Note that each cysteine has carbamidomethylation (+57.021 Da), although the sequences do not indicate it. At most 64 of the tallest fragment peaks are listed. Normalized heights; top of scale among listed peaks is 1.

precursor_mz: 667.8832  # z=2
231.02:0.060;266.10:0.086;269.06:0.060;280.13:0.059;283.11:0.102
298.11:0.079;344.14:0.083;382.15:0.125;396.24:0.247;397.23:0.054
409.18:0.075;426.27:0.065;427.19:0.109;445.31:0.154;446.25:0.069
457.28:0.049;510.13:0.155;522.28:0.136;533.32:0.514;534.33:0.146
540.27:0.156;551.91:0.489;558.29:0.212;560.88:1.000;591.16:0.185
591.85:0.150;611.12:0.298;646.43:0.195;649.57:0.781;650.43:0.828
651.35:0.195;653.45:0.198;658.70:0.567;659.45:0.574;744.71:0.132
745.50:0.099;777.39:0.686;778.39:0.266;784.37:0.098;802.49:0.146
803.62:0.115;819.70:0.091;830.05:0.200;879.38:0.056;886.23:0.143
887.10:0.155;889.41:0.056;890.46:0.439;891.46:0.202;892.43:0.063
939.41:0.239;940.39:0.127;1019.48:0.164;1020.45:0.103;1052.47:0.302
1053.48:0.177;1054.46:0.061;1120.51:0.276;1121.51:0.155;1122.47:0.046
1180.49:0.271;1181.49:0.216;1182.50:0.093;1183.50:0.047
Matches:
1) LTTELIMHIQK[+8.0142] - confident, 99%
Molecular formula: C53[13C]6H103N13[15N]2O17S | Explained intensity: 58% | Cleavages seen: 8 of 10 | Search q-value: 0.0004 | Protein's organism: Homo sapiens | Order taken from the database: L1-T2, I6-M7
Matched peaks: 283.11 = y2, 396.24 = y3, 533.32 = y4, 777.39 = y6, 890.46 = y7, 1019.48 = y8, 510.13 = y8^2, 1120.51 = y9, 560.88 = y9^2, 558.29 = b5, 802.49 = b7, 939.41 = b8, 1052.47 = b9, 1180.49 = b10, 266.10 = y2-NH3, 551.91 = y9-H2O^2, 298.11 = b3-H2O, 427.19 = b4-H2O, 540.27 = b5-H2O, 784.37 = b7-H2O, 658.70 = precursor-H2O^2, 397.23 = y3 iso1, 534.33 = y4 iso1, 778.39 = y6 iso1, 891.46 = y7 iso1, 940.39 = b8 iso1, 1020.45 = y8 iso1, 1053.48 = b9 iso1, 1121.51 = y9 iso1, 1181.49 = b10 iso1

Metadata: Source species: Homo sapiens. Conditions of this sample: strain: 293T; material: cell lysate; extract: streptavidin affinity purification. Digestion: trypsin. The mass spectrometer was LTQ Orbitrap Velos. MS2 resolution: low (0.5 m/z tolerance).